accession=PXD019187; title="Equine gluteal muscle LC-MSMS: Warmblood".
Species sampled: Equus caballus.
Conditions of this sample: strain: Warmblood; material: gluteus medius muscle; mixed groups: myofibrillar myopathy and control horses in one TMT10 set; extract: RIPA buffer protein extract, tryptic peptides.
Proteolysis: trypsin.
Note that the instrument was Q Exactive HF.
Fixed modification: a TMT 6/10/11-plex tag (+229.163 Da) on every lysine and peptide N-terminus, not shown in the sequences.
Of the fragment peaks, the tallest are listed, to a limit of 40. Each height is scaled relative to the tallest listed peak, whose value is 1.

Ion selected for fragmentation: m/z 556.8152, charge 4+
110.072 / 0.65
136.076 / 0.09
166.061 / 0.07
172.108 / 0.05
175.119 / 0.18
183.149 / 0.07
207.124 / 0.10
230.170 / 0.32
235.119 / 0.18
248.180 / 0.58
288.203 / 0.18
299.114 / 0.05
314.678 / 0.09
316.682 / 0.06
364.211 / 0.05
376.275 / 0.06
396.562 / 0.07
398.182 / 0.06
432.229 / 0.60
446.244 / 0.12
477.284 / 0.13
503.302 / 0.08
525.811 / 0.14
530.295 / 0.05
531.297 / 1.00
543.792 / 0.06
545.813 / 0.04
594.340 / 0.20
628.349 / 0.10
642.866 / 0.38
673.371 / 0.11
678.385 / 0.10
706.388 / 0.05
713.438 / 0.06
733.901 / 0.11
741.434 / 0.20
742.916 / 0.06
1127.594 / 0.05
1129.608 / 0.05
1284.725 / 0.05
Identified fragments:
* 110.072 = immonium H
* 175.119 = y1
* 207.124 = int. PH-28
* 230.170 = cleaved tag
* 235.119 = int. PH
* 288.203 = y2
* 396.562 = y7(3+)
* 432.229 = b2
* 503.302 = a3
* 525.811 = y6(2+)
* 531.297 = b3
* 594.340 = y7(2+)
* 628.349 = b4
* 642.866 = y8(2+)
* 678.385 = y9(2+)
* 713.438 = a5
* 733.901 = y10-17(2+)
* 741.434 = b5
* 1284.725 = y8
ID: SDVPIQAPHFKEELR, 99%
Modifications: only the fixed ones
Elemental formula: C95[13C]8H164N24[15N]2O28
Explained intensity: 71%
Backbone bonds with an ion: 10 of 14
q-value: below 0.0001